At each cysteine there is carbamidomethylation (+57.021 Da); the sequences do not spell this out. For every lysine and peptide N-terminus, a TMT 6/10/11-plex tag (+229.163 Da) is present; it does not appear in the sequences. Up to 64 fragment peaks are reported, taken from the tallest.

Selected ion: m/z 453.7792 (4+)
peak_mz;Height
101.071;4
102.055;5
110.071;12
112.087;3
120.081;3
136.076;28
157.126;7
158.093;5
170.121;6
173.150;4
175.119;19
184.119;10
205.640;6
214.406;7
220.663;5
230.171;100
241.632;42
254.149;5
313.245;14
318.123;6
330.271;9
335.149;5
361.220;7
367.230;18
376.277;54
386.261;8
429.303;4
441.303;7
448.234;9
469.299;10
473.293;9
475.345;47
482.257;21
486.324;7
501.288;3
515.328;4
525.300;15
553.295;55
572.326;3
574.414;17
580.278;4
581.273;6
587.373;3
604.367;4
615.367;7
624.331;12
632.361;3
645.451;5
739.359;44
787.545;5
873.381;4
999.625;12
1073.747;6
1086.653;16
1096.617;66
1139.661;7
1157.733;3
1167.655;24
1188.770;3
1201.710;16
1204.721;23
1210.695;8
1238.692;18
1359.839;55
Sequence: HDAADKAAVVK (prob. 0.99)
Mods: only the fixed ones | Formula: C72[13C]12H141N18[15N]3O22 | Precursor error: +0.2 ppm | Explained intensity: 63% | Protein: Heterogeneous nuclear ribonucleoprotein A0 (HNRNPA0, Q13151) | Observed mass: 1811.088 Da | Specificity: one end was not made by the enzyme | Order not shown by the fragments: none
Peak assignments: 230.171 whole tag | 1096.617 b6 | 553.295 b3 | 376.277 y1 | 475.345 y2 | 739.359 b5 | 241.632 b2++ | 1167.655 b7 | 482.257 b2 | 367.230 b1 | 1238.692 b8 | 574.414 y3 | 525.300 a3 | 110.071 imm(H) | 624.331 b4 | 184.119 b1++ | 473.293 int DK | 1210.695 a8 | 1139.661 a7 | 615.367 int AADK | 1073.747 y6 | 645.451 y4 | 429.303 int KA | 1188.770 y7

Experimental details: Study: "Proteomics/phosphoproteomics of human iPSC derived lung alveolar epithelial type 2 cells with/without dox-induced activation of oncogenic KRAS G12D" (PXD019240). Sample organism: Homo sapiens. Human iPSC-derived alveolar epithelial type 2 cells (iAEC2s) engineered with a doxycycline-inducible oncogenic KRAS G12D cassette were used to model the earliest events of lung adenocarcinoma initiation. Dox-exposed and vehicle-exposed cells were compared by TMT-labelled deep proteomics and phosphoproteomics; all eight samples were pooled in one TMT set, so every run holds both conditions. Sample details: strain: iPSC line with NKX2-1 GFP and SFTPC tdTomato reporters; material: iPSC-derived alveolar epithelial type 2 cells; genotype: doxycycline-inducible KRAS G12D in AAVS1; extract: whole proteome; tmt mix: doxycycline vs vehicle. For digestion, trypsin was used. The instrument was Q Exactive HF-X. Fragment peaks have been charge-reduced to 1+ wherever their charge could be determined.